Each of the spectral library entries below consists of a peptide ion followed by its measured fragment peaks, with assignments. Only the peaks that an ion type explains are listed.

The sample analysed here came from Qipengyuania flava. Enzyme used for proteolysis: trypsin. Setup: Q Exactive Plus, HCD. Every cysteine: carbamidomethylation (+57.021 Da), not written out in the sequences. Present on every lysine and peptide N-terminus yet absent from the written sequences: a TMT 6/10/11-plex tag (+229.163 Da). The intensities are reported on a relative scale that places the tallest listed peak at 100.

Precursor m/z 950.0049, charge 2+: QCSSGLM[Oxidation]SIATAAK
(230.170 14)[cleaved tag] (330.233 2)[a1] (358.229 6)[b1] (376.275 8)[y1] (447.314 5)[y2] (518.261 5)[b2]
(518.350 6)[y3] (577.297 1)[a3] (605.298 2)[b3] (619.399 2)[y4] (690.433 7)[y5] (692.321 2)[b4]
(834.431 2)[a6] (862.433 2)[b6] (890.549 2)[y7] (918.007 100)[prec-CH4SO^2+] (941.002 2)[prec-H2O^2+] (941.490 2)[prec-NH3^2+]
(973.584 3)[y8-CH4SO] (1145.576 2)[b9-CH4SO]
How sure: 99%

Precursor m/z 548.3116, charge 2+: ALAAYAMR
(104.053 13)[immonium M] (112.087 14)[immonium R-NH3] (136.075 42)[immonium Y] (158.092 24)[y1-NH3] (175.118 85)[y1] (230.169 100)[cleaved tag]
(273.212 10)[a1] (289.132 13)[y2-NH3] (301.206 25)[b1] (360.167 9)[y3-NH3] (386.297 3)[a2] (414.288 14)[b2]
(485.327 19)[b3] (528.368 3)[a4] (556.364 39)[b4] (611.292 7)[y5] (682.325 12)[y6] (691.431 6)[a5]
(719.428 34)[b5] (790.462 27)[b6] (795.412 14)[y7]
How sure: 99%